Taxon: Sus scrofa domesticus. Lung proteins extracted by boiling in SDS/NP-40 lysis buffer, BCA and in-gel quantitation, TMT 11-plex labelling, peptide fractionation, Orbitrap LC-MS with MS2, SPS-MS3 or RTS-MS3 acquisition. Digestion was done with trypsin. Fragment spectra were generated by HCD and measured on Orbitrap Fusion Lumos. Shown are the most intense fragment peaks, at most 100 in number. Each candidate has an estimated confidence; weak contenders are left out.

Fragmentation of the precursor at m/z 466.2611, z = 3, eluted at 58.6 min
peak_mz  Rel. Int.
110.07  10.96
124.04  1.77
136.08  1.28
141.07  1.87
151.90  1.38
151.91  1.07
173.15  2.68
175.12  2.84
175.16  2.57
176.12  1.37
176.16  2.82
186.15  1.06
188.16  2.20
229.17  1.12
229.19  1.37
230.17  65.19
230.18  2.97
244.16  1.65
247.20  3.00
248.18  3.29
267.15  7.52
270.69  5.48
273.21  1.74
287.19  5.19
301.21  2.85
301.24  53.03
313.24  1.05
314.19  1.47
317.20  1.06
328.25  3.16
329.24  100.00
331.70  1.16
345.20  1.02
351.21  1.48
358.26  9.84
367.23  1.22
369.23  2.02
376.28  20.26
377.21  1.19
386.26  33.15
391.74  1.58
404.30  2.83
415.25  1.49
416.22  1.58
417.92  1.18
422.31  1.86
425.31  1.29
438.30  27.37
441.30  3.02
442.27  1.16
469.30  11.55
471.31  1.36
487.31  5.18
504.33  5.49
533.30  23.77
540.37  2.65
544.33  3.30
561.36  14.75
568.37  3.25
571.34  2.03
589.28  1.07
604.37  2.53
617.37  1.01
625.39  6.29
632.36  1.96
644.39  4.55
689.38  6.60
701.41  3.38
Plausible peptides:
- (tmt)-GVM(ox)VGM(ox)GQK(tmt) [firm]
Modified residues: a TMT 6/10/11-plex tag on the N-terminus, oxidation on M3, oxidation on M6 and a TMT 6/10/11-plex tag on K9; Error: -0.4 ppm; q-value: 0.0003; Stretches of unproven order: none
Fragment assignments:
230.17: tag ion
244.16: y2-NH3++
287.19: b1+
358.26: a2+
376.28: y1+
386.26: b2+
469.30: b3-CH4SO+
487.31: y2-NH3+
504.33: y2+
533.30: b3+
544.33: y3-NH3+
561.36: y3+
568.37: b4-CH4SO+
604.37: a4+
625.39: b5-CH4SO+
632.36: b4+
644.39: y4-CH4SO+
689.38: b5+
701.41: y5-CH4SO+